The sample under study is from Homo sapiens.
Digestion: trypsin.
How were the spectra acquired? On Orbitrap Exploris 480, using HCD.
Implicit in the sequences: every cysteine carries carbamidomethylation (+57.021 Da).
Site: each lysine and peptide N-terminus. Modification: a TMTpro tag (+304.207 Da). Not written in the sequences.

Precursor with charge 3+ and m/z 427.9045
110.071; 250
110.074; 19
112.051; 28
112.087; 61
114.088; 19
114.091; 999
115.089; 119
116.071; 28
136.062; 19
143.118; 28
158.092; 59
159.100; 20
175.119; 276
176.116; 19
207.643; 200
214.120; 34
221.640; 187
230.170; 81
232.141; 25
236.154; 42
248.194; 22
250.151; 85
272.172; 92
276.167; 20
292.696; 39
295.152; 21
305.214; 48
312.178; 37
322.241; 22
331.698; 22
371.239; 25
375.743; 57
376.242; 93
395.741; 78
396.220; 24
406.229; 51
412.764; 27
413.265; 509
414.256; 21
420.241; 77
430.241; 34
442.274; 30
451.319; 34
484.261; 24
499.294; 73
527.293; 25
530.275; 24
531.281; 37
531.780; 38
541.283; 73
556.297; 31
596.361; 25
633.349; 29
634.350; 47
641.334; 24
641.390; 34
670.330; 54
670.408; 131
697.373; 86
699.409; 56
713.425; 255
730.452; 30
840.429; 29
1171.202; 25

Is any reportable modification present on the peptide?
Modifications to report: none.

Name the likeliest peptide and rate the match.
HGLETQHR, probability 99%

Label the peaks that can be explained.
| m/z | ion |
|---|---|
| 175.119 | y1 |
| 312.178 | y2 |
| 541.283 | y4 |
| 670.330 | y5 |
| 840.429 | y7 |
| 442.274 | b1 |
| 221.640 | b1^2 |
| 499.294 | b2 |
| 250.151 | b2^2 |
| 158.092 | y1-NH3 |
| 295.152 | y2-NH3 |
| 110.071 | immonium H |
| 112.087 | immonium R-NH3 |
| 305.214 | tag ion |